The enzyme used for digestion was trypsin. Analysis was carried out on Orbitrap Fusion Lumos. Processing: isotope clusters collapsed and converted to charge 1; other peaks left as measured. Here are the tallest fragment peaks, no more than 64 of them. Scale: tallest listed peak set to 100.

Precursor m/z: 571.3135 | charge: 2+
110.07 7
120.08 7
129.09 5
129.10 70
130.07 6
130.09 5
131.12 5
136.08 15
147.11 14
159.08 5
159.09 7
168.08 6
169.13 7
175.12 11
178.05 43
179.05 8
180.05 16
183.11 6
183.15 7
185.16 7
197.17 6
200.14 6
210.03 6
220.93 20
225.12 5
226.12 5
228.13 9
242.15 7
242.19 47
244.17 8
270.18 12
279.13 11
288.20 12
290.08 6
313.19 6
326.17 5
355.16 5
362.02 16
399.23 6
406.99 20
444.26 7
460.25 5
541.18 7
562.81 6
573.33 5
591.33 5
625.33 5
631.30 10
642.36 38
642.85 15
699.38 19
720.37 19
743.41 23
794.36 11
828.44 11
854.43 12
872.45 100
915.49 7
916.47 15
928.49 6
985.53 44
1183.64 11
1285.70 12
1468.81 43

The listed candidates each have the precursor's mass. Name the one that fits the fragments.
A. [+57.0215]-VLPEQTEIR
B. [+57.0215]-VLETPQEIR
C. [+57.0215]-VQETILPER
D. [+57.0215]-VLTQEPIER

B. Ion types: b and y; matched: 6 for A, 9 for B, 2 for C and 4 for D.

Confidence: probable, 85%
Assignments: 129.10 -> a1; 175.12 -> y1; 226.12 -> internal PQ; 242.19 -> a2; 270.18 -> b2; 288.20 -> y2; 355.16 -> internal PQE; 399.23 -> b3; 625.33 -> y5-NH3; 642.36 -> y5; 743.41 -> y6; 854.43 -> b7; 872.45 -> y7; 985.53 -> y8